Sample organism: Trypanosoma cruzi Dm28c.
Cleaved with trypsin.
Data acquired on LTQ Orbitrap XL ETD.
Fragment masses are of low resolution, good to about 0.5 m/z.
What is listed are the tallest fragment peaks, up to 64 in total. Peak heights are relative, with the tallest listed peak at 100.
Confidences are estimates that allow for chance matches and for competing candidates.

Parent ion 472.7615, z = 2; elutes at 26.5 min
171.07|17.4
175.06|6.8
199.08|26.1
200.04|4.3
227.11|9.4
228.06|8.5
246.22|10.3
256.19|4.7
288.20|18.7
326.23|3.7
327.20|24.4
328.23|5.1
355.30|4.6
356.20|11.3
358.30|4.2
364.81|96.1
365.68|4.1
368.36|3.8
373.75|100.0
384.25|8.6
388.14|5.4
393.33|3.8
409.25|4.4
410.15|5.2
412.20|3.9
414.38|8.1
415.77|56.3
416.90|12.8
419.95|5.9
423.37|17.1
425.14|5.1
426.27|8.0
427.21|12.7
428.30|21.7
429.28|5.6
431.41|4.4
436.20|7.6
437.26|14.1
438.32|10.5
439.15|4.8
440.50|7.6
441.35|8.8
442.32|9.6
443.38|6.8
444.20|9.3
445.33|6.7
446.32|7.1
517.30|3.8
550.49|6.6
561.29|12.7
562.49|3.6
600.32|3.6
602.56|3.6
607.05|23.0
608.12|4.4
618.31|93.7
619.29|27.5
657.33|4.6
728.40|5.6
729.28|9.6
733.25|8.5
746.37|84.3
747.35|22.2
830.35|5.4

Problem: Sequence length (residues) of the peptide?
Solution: 9 residues in total.

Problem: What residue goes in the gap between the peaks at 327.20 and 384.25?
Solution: The spacing of 57.05 matches glycine (G), whose residue mass is 57.02.

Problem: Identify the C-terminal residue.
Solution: That is arginine (R).

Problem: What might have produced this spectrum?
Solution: VVQGSGELR
P(correct): 99%

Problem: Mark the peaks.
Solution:
  175.06 y1
  288.20 y2
  561.29 y5
  618.31 y6
  746.37 y7
  373.75 y7²⁺
  423.37 y8²⁺
  199.08 b2
  327.20 b3
  384.25 b4
  657.33 b7
  600.32 y6-H2O
  728.40 y7-H2O
  364.81 y7-H2O²⁺
  414.38 y8-H2O²⁺
  171.07 a2
  356.20 a4
  562.49 y5 13C
  619.29 y6 13C
  747.35 y7 13C

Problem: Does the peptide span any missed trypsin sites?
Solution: Missed cleavages: none.

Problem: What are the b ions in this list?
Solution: b2, b3, b4 and b7.

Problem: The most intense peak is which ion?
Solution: m/z 373.75 = y7²⁺; the last 7 residues (QGSGELR), charge 2+.

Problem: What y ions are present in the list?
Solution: y1, y2, y5, y6, y7 and y8.